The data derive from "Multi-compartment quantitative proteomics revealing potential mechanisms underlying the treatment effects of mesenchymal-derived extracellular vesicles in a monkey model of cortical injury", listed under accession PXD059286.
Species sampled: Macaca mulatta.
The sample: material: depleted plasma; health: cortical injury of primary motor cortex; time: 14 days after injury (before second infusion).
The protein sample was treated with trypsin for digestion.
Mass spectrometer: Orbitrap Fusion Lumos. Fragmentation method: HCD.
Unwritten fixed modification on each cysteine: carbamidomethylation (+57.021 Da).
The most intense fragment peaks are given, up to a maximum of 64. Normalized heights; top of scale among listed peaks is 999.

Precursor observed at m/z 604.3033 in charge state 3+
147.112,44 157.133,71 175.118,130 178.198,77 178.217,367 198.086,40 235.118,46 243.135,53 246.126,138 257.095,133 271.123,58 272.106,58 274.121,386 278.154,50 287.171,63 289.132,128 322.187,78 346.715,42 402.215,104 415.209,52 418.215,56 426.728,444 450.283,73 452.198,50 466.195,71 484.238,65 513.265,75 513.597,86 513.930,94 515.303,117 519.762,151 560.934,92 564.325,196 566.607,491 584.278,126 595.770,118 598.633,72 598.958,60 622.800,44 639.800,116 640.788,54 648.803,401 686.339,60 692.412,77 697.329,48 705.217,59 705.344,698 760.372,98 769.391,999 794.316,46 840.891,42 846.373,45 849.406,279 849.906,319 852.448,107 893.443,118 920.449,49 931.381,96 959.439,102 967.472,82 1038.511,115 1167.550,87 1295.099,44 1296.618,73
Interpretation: CLKLKSPYNVCSGER
Estimated probability: 90%
Modified residues: only the fixed ones; Chemical formula: C76H127N23O24S2; Intensity explained: 38%; Bonds covered: 4 of 14; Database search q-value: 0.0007; Precursor neutral mass: 1809.888 Da
Fragment matches:
175.118  y1+
246.126  a2+
274.121  b2+
402.215  b3+
513.265  y13+++
513.597  y13+++ M+1
513.930  y13+++ M+2
515.303  b4+
639.800  y11-H2O++
648.803  y11++
705.344  y12++
769.391  y13++